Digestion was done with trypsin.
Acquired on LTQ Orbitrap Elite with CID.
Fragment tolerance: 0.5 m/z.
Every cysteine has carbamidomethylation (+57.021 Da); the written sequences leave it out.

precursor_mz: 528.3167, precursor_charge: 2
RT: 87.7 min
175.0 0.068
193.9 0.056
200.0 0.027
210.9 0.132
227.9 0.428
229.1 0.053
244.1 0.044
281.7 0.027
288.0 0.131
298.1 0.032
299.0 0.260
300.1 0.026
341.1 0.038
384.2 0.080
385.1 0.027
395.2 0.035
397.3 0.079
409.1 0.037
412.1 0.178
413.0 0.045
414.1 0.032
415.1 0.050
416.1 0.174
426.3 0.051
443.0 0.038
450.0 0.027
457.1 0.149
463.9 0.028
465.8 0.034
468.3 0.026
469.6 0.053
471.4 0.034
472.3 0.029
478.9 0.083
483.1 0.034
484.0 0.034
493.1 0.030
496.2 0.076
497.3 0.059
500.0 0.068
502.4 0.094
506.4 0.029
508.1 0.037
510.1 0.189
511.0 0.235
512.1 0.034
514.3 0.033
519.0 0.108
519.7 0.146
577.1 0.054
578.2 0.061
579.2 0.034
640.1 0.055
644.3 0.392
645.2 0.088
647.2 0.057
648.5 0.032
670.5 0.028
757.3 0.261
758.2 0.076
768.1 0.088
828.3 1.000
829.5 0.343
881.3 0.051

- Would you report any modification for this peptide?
  The answer is no.

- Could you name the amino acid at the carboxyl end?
  Residue: arginine (R).

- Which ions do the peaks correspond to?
  175.0,y1
288.0,y2
416.1,y3
644.3,y5
757.3,y6
828.3,y7
478.9,y8 2+
227.9,b2
299.0,b3
412.1,b4
640.1,b6
768.1,b7
881.3,b8
210.9,b2-NH3
508.1,b5-NH3
200.0,a2
519.0,precursor-H2O 2+
413.0,b4 isotope
645.2,y5 isotope
758.2,y6 isotope
829.5,y7 isotope

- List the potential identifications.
  VQALLDQLR
Match confidence: 99%

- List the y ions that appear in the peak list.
  y1, y2, y3, y5, y6, y7 and y8.

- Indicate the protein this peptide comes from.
  Protein-L-isoaspartate O-methyltransferase (pcm, P0A7A6), residues 6 to 14.

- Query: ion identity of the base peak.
  The annotation at m/z 828.3 is y7, which stands for the last 7 residues (ALLDQLR), charge 1+.